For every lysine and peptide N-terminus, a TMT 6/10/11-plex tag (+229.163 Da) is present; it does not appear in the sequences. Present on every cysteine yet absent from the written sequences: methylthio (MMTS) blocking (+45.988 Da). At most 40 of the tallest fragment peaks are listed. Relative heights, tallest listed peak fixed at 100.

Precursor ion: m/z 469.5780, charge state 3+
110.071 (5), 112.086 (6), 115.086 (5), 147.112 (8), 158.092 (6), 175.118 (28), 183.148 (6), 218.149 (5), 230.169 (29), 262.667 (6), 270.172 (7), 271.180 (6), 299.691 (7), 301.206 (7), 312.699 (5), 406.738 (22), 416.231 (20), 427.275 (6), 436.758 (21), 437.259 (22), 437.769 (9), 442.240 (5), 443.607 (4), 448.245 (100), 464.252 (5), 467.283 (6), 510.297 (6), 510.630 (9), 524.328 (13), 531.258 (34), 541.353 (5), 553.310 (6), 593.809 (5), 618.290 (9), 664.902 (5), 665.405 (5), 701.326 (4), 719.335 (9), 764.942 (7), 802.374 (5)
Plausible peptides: {"ADDSTM(+15.99)PIRR": "99%"}
Modifications: oxidation on M6 | Elemental formula: C54[13C]4H100N17[15N]O20S | Calculated mass: 1405.7187 Da | Precursor error: -4.6 ppm | Intensity explained: 61% | Cleavages seen: 7 of 9 | From protein: Heterochromatin protein 1-binding protein 3 (Hp1bp3, Q6P747) | Species: Rattus norvegicus | Order not fixed by the main ion series: P7-R9
Annotation: {"112.086": "immonium R-NH3", "158.092": "y1-NH3", "175.118": "y1", "230.169": "whole tag", "262.667": "y4-NH3++", "271.180": "y4++", "301.206": "b1", "416.231": "b2", "427.275": "y3-NH3", "448.245": "prec-CH4SO+++", "524.328": "y4-NH3", "531.258": "b3", "541.353": "y4", "618.290": "b4", "701.326": "b5-H2O", "719.335": "b5", "802.374": "b6-CH4SO"}

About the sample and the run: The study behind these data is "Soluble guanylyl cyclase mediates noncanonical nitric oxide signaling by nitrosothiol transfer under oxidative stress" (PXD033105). Species listed for the study: Mus musculus and Rattus norvegicus. Proteins digested with trypsin, TMT 10-plex labelled, pooled, high-pH RP fractionated; biotinylated (formerly S-nitrosated) peptides enriched by avidin affinity; nano-LC C18 on Orbitrap, data-dependent CID MS/MS. The enzyme used for digestion was trypsin. Which instrument? Q Exactive HF.